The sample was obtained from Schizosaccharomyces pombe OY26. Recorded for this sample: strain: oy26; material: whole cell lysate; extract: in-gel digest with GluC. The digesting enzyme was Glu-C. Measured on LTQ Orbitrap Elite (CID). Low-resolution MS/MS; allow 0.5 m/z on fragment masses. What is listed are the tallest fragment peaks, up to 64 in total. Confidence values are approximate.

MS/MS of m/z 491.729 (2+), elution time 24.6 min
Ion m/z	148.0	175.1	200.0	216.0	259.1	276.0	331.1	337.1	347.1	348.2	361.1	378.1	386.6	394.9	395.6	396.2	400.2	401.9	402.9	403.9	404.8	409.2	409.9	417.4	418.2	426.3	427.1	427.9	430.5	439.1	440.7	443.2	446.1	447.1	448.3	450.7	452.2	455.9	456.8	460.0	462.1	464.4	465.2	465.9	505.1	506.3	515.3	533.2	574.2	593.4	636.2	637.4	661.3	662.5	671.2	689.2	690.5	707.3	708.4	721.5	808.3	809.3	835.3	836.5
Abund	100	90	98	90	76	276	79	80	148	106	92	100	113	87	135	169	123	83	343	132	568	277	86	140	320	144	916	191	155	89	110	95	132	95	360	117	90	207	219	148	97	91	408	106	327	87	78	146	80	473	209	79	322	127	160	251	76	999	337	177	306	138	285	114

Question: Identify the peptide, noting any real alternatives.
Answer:
- SSSKDMAKE, confident, 99%

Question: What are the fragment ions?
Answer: b7 = 707.3, y7^2+ = 404.8, y5 = 593.4, y8^2+ = 448.3, b7 isotope = 708.4, b5 = 505.1, b8^2+ = 418.2, y7 = 808.3, b8 = 835.3, y2 = 276.0, b7-H2O = 689.2, b6 = 636.2, y3 = 347.1, y7 isotope = 809.3, b8 isotope = 836.5, y1 = 148.0, y6^2+ = 361.1, b2 = 175.1, y2-NH3 = 259.1

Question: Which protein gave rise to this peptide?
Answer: Small ribosomal subunit protein eS7 (rps7, Q10101), residues 31 to 39.